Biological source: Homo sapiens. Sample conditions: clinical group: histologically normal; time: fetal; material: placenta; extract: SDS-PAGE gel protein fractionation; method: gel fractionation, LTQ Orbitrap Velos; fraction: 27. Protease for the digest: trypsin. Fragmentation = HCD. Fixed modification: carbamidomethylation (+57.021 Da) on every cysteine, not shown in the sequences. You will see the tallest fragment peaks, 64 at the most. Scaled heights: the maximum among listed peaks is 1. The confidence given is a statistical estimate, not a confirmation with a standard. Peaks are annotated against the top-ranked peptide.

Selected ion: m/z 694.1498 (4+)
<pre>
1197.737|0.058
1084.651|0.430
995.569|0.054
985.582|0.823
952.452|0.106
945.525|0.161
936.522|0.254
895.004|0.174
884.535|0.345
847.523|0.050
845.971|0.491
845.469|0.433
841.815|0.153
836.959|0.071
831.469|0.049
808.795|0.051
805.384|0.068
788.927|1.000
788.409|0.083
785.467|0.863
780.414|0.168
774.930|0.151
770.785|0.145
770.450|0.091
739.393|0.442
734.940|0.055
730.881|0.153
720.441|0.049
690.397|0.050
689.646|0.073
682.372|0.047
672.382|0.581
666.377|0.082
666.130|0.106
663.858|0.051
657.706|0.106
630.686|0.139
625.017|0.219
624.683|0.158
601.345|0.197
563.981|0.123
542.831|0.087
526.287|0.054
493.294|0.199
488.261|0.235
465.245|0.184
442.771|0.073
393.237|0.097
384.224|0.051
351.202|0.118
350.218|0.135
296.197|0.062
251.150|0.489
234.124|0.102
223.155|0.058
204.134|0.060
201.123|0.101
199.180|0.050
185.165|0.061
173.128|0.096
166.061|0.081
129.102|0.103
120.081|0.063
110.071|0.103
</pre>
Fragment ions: y2 +GK 204.134, y3 +F 351.202, y4 +H 488.261, y5 +I 601.345, y6 +A 672.382, y7 +L 785.467, y7++ 393.237, y8 +V 884.535, y8++ 442.771, y9 +T 985.582, y9++ 493.294, y10 +V 1084.651, y10++ 542.831, y11 +L 1197.737, y16++ 847.523, y21+++ 770.450, y22+++ +D 808.795, y23+++ +V 841.815, b2 +LH 251.150, b3 +V 350.218, b4 +D 465.245, b7 +PEN 805.384, b8 +F 952.452, b12++ 682.372, b13++ +N 739.393, b14++ +V 788.927, b14+++ 526.287, b15++ +L 845.469, b15+++ 563.981, b16++ +V 895.004, b17++ +T 945.525, b17+++ 630.686, y1-H2O 129.102, b13-NH3++ 730.881, b14-NH3++ 780.414, b15-NH3++ 836.959, b17-H2O++ 936.522, a2 223.155, prec-H2O++++ 689.646, int(VT-CO) 173.128, int(VT) 201.123, int(LGNV) 384.224, H immonium 110.071, F immonium 120.081, y21+++ isotope 770.785, b15++ isotope 845.971
Rank 1: LHVDPENFKLLGNVLVTVLAIHFGK - 99%
Mods: none; Error: +0.4 ppm; Matched intensity: 86%; Observed mass: 2772.570 Da; Order taken from the database: L1-H2, P5-N7, L10-G12, G24-K25